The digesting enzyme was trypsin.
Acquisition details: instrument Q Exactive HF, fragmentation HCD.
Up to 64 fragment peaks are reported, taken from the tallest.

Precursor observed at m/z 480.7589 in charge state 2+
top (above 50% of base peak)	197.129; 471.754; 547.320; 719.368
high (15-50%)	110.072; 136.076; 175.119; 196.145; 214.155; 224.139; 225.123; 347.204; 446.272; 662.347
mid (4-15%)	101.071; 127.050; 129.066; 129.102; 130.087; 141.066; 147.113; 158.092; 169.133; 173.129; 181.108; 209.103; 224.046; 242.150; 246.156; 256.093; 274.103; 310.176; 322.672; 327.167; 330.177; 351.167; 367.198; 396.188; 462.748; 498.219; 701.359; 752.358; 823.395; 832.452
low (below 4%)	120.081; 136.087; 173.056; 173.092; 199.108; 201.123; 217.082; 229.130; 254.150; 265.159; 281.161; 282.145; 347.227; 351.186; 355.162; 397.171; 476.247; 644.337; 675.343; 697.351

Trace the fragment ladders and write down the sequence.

The precursor sits at m/z 480.7589 with charge 2+, so the neutral mass is 959.503 Da.

Reading the y ions from the C-terminus, with water plus a proton (19.018) as the start:
y1 175.119: +156.101 = R
y2 246.156: +71.037 = A
y3 347.204: +101.048 = T
y4 446.272: +99.068 = V
y5 547.320: +101.048 = T
y6 662.347: +115.027 = D
y7 719.368: +57.021 = G
y8 832.452: +113.084 = L/I
Difference between MH+ and the last y ion: 128.06 = Q

The sequence assigned to this spectrum is QLGDTVTAR, and its computed mass is 959.504 Da. The masses do not tell L from I, so that choice is not read from the ladders.

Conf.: 99%
Fragment ions: 101.07: a1; 158.09: y1-NH3; 173.06: GD internal; 173.09: TA internal; 173.13: TV-CO internal; 175.12: y1; 201.12: TV internal; 214.16: a2; 217.08: DT internal; 224.14: b2-H2O; 225.12: b2-NH3; 229.13: y2-NH3; 242.15: b2; 246.16: y2; 256.09: GDT-H2O internal; 265.16: y5-H2O²⁺; 274.10: GDT internal; 281.16: b3-H2O; 282.15: b3-NH3; 322.67: y6-H2O²⁺; 330.18: y3-NH3; 347.20: y3; 351.19: y7-H2O²⁺; 396.19: b4-H2O; 397.17: b4-NH3; 446.27: y4; 471.75: parent-H2O²⁺; 498.22: b5-NH3; 547.32: y5; 644.34: y6-H2O; 662.35: y6; 697.35: b7-H2O; 701.36: y7-H2O; 719.37: y7; 832.45: y8